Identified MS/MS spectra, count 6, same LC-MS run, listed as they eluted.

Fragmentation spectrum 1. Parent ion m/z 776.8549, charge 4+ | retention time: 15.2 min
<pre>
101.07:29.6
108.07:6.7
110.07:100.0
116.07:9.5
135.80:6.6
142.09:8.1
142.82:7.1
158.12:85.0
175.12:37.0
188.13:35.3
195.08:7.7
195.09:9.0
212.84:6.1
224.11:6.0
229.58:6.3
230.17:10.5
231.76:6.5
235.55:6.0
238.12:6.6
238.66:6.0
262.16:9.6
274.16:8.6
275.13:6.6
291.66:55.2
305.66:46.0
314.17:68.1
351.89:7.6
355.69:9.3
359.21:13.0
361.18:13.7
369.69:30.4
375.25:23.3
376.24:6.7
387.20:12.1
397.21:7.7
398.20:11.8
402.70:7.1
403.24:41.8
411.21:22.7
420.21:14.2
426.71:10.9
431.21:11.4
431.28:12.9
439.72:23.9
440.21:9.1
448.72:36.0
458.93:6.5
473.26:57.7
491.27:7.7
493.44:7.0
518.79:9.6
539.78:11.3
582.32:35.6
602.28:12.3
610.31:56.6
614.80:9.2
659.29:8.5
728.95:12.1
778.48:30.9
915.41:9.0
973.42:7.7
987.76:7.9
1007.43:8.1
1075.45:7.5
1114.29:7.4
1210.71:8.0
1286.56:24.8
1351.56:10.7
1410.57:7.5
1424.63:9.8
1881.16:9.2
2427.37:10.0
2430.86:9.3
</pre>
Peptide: (+229.16)-ENHQTGISPASEHHGGQETEM(+15.99)NTPDR 90%
Bonds covered: 9 of 25; Neutral mass: 3103.390 Da; Residues the ladder does not order: I7-M21, N22-T23, P24-D25
Fragment assignments: 175.12 (y1), 387.20 (y3), 602.28 (y5), 359.21 (b1), 473.26 (b2), 610.31 (b3), 305.66 (b3(2+)), 369.69 (b4(2+)), 420.21 (b5(2+)), 448.72 (b6(2+)), 915.41 (y8-64), 1286.56 (y12-64), 361.18 (b4-17(2+)), 411.21 (b5-18(2+)), 439.72 (b6-18(2+)), 440.21 (b6-17(2+)), 539.78 (b8-18(2+)), 582.32 (a3), 195.09 (internal HG), 275.13 (internal HH), 659.29 (internal PASEHH), 101.07 (immonium Q), 110.07 (immonium H), 230.17 (cleaved tag)

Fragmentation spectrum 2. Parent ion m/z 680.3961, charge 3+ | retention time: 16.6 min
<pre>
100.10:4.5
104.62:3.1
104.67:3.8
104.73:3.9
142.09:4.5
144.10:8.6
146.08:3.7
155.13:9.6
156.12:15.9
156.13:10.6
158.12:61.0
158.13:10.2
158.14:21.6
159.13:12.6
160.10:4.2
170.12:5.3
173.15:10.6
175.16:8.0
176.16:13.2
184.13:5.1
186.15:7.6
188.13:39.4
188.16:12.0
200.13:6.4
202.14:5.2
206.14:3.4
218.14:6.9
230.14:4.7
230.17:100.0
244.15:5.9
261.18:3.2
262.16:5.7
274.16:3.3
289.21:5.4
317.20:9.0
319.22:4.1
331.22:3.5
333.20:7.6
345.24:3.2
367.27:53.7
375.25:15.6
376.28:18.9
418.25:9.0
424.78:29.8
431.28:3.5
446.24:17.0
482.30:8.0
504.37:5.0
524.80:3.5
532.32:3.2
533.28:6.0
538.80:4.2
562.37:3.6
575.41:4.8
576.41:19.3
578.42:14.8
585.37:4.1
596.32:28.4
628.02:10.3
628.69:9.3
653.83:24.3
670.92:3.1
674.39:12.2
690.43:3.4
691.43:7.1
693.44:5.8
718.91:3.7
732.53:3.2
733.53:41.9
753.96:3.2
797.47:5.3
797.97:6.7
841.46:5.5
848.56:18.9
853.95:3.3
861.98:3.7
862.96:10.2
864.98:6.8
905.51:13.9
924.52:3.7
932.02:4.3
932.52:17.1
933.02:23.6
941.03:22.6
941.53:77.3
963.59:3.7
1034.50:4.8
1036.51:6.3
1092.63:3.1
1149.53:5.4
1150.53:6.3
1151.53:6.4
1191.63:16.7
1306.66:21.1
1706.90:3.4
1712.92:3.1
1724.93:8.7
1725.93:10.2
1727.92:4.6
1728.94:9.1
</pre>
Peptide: (+229.16)-SESGK(+229.16)EDDK(+229.16)K(+229.16) 99%
Bonds covered: 8 of 9; Neutral mass: 2038.166 Da; Residues the ladder does not order: G4-K5
Fragment assignments: 376.28 (y1), 733.53 (y2), 367.27 (y2(2+)), 848.56 (y3), 424.78 (y3(2+)), 963.59 (y4), 482.30 (y4(2+)), 1092.63 (y5), 753.96 (y7(2+)), 797.47 (y8(2+)), 317.20 (b1), 446.24 (b2), 533.28 (b3), 538.80 (b6(2+)), 1191.63 (b7), 596.32 (b7(2+)), 1306.66 (b8), 653.83 (b8(2+)), 289.21 (a1), 418.25 (a2), 674.39 (parent-18(3+)), 230.17 (cleaved tag), 797.97 (y8(2+) iso1)

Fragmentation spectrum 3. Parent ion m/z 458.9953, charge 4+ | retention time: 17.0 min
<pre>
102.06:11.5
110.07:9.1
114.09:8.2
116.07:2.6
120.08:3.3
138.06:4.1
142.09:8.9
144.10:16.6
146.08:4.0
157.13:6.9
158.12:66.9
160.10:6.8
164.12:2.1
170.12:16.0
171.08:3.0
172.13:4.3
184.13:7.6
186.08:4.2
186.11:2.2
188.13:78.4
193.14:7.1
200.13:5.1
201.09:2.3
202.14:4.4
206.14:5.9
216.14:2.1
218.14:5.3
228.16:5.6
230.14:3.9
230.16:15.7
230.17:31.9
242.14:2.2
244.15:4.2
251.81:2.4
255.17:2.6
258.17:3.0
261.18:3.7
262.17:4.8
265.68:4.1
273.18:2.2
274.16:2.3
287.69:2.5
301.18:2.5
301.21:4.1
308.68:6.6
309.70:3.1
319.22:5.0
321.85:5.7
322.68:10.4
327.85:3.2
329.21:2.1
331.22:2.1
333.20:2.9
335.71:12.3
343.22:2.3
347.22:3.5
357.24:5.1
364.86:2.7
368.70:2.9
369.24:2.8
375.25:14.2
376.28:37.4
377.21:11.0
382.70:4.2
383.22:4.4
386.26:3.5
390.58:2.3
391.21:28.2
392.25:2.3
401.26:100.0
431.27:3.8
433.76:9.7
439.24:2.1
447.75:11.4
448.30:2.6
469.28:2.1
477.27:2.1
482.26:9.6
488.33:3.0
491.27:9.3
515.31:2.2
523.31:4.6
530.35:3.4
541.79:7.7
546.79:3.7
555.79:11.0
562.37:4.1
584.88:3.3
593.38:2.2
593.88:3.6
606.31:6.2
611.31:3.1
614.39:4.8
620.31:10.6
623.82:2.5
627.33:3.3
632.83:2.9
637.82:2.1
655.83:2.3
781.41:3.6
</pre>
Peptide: (+229.16)-REEHLSEEAM(+15.99)K(+229.16) 99%
Bonds covered: 9 of 10; Neutral mass: 1831.952 Da; Residues the ladder does not order: R1-E2
Fragment assignments: 376.28 (y1), 523.31 (y2), 515.31 (b2), 322.68 (b3(2+)), 781.41 (b4), 391.21 (b4(2+)), 447.75 (b5(2+)), 491.27 (b6(2+)), 327.85 (b6(3+)), 555.79 (b7(2+)), 620.31 (b8(2+)), 655.83 (b9(2+)), 530.35 (y3-64), 627.33 (b3-17), 382.70 (b4-17(2+)), 439.24 (b5-17(2+)), 482.26 (b6-18(2+)), 546.79 (b7-18(2+)), 611.31 (b8-18(2+)), 102.06 (immonium E), 110.07 (immonium H), 230.17 (cleaved tag)

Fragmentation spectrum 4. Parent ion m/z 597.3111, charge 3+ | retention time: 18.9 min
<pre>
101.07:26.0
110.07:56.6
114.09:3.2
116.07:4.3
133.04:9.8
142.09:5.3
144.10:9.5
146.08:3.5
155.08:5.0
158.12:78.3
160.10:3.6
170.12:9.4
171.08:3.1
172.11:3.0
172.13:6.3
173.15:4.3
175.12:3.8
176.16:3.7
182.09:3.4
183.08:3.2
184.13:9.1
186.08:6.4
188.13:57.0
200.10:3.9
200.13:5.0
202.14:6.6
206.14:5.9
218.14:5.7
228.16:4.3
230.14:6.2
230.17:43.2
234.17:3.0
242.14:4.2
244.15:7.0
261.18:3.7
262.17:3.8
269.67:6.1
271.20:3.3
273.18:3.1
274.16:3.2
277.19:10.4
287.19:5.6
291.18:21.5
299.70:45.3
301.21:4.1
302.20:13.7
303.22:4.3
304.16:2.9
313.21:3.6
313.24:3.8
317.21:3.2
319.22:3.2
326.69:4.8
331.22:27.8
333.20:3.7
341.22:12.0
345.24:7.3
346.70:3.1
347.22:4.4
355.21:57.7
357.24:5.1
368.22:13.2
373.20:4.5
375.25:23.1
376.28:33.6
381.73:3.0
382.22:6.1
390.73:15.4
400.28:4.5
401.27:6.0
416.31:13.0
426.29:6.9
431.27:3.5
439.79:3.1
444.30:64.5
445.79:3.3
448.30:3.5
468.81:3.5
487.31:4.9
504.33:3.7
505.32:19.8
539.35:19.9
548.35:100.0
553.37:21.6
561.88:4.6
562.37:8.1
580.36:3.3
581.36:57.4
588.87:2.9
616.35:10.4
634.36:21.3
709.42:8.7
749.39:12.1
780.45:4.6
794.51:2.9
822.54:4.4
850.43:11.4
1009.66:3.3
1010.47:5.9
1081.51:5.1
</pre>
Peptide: (+229.16)-TLHQAC(+57.02)TDEEK(+229.16) 99%
Bonds covered: 10 of 10; Neutral mass: 1788.911 Da; Residues the ladder does not order: none
Fragment assignments: 376.28 (y1), 505.32 (y2), 634.36 (y3), 749.39 (y4), 850.43 (y5), 1010.47 (y6), 1081.51 (y7), 331.22 (b1), 444.30 (b2), 581.36 (b3), 291.18 (b3(2+)), 709.42 (b4), 355.21 (b4(2+)), 780.45 (b5), 390.73 (b5(2+)), 487.31 (y2-18), 244.15 (y2-18(2+)), 616.35 (y3-18), 426.29 (b2-18), 346.70 (b4-17(2+)), 381.73 (b5-18(2+)), 382.22 (b5-17(2+)), 303.22 (a1), 416.31 (a2), 553.37 (a3), 172.11 (internal QA-28), 200.10 (internal QA), 101.07 (immonium Q), 110.07 (immonium H), 133.04 (immonium C(cam)), 230.17 (cleaved tag)

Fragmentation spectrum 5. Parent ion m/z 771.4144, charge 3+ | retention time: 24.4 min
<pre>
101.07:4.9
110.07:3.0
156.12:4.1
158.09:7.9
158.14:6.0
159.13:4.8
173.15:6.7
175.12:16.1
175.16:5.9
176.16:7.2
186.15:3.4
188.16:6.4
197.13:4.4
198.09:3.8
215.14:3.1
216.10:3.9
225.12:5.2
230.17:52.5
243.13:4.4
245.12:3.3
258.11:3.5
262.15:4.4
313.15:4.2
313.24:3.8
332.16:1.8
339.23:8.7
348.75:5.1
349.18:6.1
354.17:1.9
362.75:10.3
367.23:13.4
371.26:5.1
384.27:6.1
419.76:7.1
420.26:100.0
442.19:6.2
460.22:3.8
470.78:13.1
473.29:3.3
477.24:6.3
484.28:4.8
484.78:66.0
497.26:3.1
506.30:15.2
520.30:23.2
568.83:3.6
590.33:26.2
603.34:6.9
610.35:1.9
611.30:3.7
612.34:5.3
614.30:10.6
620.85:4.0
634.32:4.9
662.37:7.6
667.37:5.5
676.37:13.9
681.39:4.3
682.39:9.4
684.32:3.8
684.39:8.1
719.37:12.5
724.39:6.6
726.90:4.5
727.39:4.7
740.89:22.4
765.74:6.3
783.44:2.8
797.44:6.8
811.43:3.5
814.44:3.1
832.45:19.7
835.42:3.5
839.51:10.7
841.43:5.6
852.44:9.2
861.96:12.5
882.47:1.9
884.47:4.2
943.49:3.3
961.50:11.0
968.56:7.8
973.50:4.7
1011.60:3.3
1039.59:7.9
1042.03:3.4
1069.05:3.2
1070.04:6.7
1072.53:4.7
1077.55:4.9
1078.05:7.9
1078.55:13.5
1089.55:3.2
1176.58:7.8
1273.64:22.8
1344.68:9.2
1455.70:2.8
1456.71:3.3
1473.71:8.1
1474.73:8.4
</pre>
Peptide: (+229.16)-HK(+229.16)DEAPSQELELQSSR 99%
Bonds covered: 15 of 15; Neutral mass: 2311.221 Da; Residues the ladder does not order: none
Fragment assignments: 175.12 (y1), 262.15 (y2), 349.18 (y3), 477.24 (y4), 590.33 (y5), 719.37 (y6), 832.45 (y7), 961.50 (y8), 1089.55 (y9), 1176.58 (y10), 1273.64 (y11), 1344.68 (y12), 1473.71 (y13), 973.50 (y15(2+)), 367.23 (b1), 362.75 (b2(2+)), 839.51 (b3), 420.26 (b3(2+)), 968.56 (b4), 484.78 (b4(2+)), 1039.59 (b5), 520.30 (b5(2+)), 568.83 (b6(2+)), 612.34 (b7(2+)), 676.37 (b8(2+)), 740.89 (b9(2+)), 797.44 (b10(2+)), 861.96 (b11(2+)), 158.09 (y1-17), 245.12 (y2-17), 332.16 (y3-17), 460.22 (y4-17), 814.44 (y7-18), 943.49 (y8-18), 1072.53 (y9-17), 1455.70 (y13-18), 603.34 (b7-18(2+)), 667.37 (b8-18(2+)), 339.23 (a1), 1011.60 (a5), 765.74 (parent-17(3+)), 198.09 (internal SQ-18), 215.14 (internal EL-28), 216.10 (internal SQ), 225.12 (internal EL-18), 243.13 (internal EL), 258.11 (internal QE), 313.15 (internal PSQ), 442.19 (internal PSQE), 473.29 (internal K(+229.16)D), 684.32 (internal PSQELE), 101.07 (immonium Q), 110.07 (immonium H), 230.17 (cleaved tag), 1456.71 (y13-18 iso1), 1474.73 (y13 iso1)

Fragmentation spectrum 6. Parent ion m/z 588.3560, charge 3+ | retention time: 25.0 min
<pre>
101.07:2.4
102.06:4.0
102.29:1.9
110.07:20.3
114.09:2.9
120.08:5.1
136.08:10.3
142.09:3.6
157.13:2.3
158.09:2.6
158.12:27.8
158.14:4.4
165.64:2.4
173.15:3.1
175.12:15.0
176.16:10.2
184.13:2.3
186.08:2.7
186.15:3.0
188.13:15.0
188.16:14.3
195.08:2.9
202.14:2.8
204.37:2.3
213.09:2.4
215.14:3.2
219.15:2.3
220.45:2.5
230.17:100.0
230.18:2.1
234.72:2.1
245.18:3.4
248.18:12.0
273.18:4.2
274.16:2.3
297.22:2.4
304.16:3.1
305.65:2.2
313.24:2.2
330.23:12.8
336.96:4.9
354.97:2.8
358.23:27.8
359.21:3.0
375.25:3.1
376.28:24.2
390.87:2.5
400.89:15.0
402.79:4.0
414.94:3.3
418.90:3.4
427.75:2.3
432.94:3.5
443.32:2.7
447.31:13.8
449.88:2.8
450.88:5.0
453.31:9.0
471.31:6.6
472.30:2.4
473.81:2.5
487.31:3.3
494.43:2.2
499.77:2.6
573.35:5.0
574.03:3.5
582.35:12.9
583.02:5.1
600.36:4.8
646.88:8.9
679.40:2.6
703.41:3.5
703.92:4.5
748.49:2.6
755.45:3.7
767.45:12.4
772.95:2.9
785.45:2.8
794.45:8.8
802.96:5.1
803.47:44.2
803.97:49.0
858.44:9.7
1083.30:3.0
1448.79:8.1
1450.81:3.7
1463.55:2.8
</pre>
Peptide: (+229.16)-QLEEETK(+229.16)AK(+229.16) 99%
Bonds covered: 7 of 8; Neutral mass: 1762.046 Da; Residues the ladder does not order: none
Fragment assignments: 376.28 (y1), 447.31 (y2), 402.79 (y3(2+)), 453.31 (y4(2+)), 582.35 (y6(2+)), 646.88 (y7(2+)), 358.23 (b1), 471.31 (b2), 600.36 (b3), 858.44 (b5), 573.35 (y6-18(2+)), 330.23 (a1), 443.32 (a2), 101.07 (immonium Q), 102.06 (immonium E), 230.17 (cleaved tag)

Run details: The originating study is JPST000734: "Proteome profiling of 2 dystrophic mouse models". Species: Mus musculus. Sample details: strain: C57BL/6 background; material: tibialis anterior muscle; health: mixed: healthy and Duchenne muscular dystrophy models; multiplexed genotypes: wild type, mdx, mdx52 (3 mice each); fraction: IEF fraction 72. Protease for the digest: trypsin. Run on Q Exactive, fragmented with HCD.